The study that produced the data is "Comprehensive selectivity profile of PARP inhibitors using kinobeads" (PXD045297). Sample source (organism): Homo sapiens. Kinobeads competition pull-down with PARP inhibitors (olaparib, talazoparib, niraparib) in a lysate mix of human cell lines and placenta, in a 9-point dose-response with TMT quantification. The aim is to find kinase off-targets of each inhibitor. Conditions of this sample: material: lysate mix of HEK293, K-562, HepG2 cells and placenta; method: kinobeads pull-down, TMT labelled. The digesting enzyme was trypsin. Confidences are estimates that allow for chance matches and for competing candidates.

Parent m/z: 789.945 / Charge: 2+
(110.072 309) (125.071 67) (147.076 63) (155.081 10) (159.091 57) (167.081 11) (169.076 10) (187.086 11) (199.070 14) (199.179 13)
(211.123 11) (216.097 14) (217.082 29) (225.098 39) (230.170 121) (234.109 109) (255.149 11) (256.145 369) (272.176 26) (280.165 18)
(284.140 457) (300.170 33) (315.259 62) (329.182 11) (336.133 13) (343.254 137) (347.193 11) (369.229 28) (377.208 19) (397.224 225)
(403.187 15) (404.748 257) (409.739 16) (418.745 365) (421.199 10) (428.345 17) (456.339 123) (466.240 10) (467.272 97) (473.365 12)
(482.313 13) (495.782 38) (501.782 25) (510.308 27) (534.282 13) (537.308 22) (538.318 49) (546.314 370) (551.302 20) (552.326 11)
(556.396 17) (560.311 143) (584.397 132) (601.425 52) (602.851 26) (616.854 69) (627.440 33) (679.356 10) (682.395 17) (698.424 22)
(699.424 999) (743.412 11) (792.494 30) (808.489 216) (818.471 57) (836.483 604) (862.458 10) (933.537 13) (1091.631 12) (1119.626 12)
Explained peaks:
  147.076 y1
  234.109 y2
  347.193 y3
  743.412 y6
  343.254 b1
  456.339 b2
  584.397 b3
  699.424 b4
  836.483 b5
  418.745 b5^2
  933.537 b6
  467.272 b6^2
  560.311 b7^2
  616.854 b8^2
  216.097 y2-H2O
  217.082 y2-NH3
  329.182 y3-H2O
  862.458 y7-H2O
  682.395 b4-NH3
  818.471 b5-H2O
  409.739 b5-H2O^2
  551.302 b7-H2O^2
  315.259 a1
  428.345 a2
  808.489 a5
  256.145 internal-PW-CO
  272.176 internal-WL-CO
  284.140 internal-PW
  300.170 internal-WL
  397.224 internal-PWL
  421.199 internal-HPW
  510.308 internal-PWLL
  534.282 internal-HPWL
  110.072 Imm-H
  159.091 Imm-W
  230.170 tag ion
Potential peptides:
1. (+229.16)-LLQDHPWLLSQ: 99%
Modified residues: a TMT 6/10/11-plex tag on the N-terminus | Matched intensity: 79% | From protein: ATP-citrate synthase (ACLY, P53396) | Protein positions: 43-53 | Protein's organism: Homo sapiens | Peptide ends: one end was not made by the enzyme